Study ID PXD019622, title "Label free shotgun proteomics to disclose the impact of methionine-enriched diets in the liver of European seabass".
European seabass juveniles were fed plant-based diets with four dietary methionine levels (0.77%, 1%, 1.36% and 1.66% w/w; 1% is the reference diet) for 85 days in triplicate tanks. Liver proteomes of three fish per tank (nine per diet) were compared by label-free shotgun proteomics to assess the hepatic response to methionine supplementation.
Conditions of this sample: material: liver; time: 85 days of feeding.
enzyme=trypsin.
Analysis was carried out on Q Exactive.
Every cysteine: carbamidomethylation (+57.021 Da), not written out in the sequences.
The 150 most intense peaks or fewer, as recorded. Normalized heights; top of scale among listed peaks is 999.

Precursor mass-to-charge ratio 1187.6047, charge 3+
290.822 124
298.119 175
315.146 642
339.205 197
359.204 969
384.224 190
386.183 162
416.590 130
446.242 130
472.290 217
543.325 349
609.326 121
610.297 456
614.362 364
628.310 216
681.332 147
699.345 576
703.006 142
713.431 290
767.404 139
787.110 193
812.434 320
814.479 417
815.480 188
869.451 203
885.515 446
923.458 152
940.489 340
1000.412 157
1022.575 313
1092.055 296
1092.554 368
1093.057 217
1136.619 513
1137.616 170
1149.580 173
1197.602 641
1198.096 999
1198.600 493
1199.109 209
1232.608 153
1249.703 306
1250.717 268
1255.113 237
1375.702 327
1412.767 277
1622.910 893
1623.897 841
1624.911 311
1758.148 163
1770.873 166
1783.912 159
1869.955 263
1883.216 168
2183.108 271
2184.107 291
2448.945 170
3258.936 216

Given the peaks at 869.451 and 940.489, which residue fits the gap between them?
The interval measures 71.038 and matches alanine (A), residue mass 71.037.

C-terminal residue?
Arginine (R).

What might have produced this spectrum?
EIWQAALGALNPNPTDSCPLYLNHATVAALPSR
Conf.: 98%

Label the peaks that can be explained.
- y22++ M+1, 1198.10
- y3, 359.20
- y15, 1622.91
- internal-WQ, 315.15
- y22++, 1197.60
- b6, 699.35
- y11, 1136.62
- y22++ M+2, 1198.60
- b5-H2O, 610.30
- y9, 885.52
- y8, 814.48
- y20++ M+1, 1092.55
- y6, 614.36
- y5, 543.33
- b9, 940.49
- b7, 812.43
- y10, 1022.58
- y12, 1249.70
- y20++, 1092.06
- y20 M+1, 2184.11
- y7, 713.43
- y13, 1412.77
- y20, 2183.11
- y12 M+1, 1250.72
- y17, 1869.96
- y20++ M+2, 1093.06
- y4, 472.29
- b5, 628.31
- y22++ M+3, 1199.11
- b8, 869.45
- internal-QAAL, 384.22
- y8 M+1, 815.48
- y11 M+1, 1137.62
- internal-WQA, 386.18
- b9-NH3, 923.46
- b6-H2O, 681.33